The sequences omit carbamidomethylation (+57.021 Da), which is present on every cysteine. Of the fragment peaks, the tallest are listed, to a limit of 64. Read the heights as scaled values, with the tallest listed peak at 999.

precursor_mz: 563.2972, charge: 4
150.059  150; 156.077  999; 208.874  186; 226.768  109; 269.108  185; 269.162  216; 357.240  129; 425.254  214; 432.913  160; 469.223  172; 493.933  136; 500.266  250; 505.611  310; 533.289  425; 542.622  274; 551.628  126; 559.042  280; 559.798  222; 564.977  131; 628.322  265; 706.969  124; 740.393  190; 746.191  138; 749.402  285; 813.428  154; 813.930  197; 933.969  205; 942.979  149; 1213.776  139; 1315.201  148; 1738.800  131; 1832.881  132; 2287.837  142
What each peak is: y1 (156.077), y2 (269.162), y4 (425.254), b10+++ (432.913), y9-NH3++ (469.223), b13+++ (542.622), p-NH3++++ (559.042), b16+++ (628.322), b12-H2O++ (740.393), b12++ (749.402), b6 (813.428)
Candidates, best first:
1) DKQRRERVEVSNQAEGVLH: good
Modifications: none
Chemical formula: C92H156N34O32
Bond coverage: 8 of 18
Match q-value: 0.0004
Protein match: Heat shock 70 kDa protein cognate 5 (LOC113505692, A0A7E5WTY1)
Residues: 579-597
Taxon: Trichoplusia ni

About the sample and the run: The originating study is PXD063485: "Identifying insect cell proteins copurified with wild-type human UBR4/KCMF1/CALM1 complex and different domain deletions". Organism: Trichoplusia ni. Sample conditions: strain: High Five cells; material: purified recombinant human UBR4/KCMF1/CALM1 complex with copurified insect proteins; extract: HisTrap affinity and size-exclusion purification. Protease used: Asp-N. Fragmentation by HCD; spectra measured on Orbitrap Exploris 480.